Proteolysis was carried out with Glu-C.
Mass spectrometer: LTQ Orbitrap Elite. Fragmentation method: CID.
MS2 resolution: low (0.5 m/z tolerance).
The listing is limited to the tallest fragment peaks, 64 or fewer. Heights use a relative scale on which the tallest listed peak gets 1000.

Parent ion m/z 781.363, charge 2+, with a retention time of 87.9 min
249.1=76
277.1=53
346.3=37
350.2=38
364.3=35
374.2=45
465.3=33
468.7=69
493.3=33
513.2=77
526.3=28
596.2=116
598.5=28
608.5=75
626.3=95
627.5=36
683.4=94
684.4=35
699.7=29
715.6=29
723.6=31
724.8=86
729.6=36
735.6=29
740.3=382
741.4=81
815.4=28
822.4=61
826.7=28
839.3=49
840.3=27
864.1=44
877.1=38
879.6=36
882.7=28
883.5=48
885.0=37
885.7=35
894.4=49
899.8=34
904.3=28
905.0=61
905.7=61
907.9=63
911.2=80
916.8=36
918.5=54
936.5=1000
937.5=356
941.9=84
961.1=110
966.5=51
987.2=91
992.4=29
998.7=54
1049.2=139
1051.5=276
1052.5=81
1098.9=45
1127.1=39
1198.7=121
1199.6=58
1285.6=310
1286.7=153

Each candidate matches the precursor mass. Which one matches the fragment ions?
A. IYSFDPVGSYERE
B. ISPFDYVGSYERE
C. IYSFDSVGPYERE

A, that is, IYSFDPVGSYERE.

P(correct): 0.99
Peak assignments: a2 249.1, b2 277.1, b3-H2O 346.3, b3 364.3, y8^2 468.7, b4-H2O 493.3, y9^2 526.3, y4 596.2, b5-H2O 608.5, b5 626.3, b5 13C 627.5, y5 683.4, y5 13C 684.4, y12^2 724.8, y6 740.3, y6 13C 741.4, b8 879.6, y8-H2O 918.5, y8 936.5, y8 13C 937.5, b9 966.5, y9 1051.5, y9 13C 1052.5, y10 1198.7, y10 13C 1199.6, y11 1285.6, y11 13C 1286.7